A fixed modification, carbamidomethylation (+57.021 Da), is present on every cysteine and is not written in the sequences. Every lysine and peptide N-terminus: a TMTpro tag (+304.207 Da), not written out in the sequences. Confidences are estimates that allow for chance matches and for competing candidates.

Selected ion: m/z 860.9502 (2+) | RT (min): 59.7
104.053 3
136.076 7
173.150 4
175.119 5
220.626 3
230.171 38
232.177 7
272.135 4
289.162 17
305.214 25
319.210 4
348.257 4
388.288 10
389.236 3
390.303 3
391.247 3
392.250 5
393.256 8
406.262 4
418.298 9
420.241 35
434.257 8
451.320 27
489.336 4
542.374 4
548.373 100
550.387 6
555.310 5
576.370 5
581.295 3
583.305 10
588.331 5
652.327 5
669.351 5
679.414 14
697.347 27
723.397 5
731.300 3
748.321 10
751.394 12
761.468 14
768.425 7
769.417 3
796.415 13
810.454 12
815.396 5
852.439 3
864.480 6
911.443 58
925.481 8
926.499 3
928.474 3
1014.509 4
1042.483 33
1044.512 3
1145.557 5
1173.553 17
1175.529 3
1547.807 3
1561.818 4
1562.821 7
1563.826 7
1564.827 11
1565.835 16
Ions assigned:
104.05: imm(M)
136.08: imm(Y)
305.21: intact tag
392.25: a1
420.24: b1
451.32: y1
548.37: y2
555.31: a2
583.31: b2
669.35: a3
679.41: y3
697.35: b3
768.43: a4
796.42: b4
810.45: y4
852.44: precursor-NH3^2
911.44: b5
925.48: y5
1042.48: b6
ID: DYNVDMMPK
Confidence: 0.99
Elemental formula: C63[13C]14H123N13[15N]4O22S2 | Monoisotopic mass: 1719.8821 Da | Error: +2.2 ppm | Intensity explained: 56% | Bond coverage: 8 of 8 | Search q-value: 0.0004 | Order not fixed by the main ion series: none

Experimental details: The sample material stems from Arabidopsis thaliana. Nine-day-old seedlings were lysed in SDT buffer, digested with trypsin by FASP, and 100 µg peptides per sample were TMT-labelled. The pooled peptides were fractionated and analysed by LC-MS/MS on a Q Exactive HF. Recorded for this sample: material: seedlings; medium: MS solid medium. Peptides were produced with trypsin as the protease. Tandem mass spectra were obtained on Q Exactive HF by means of HCD fragmentation.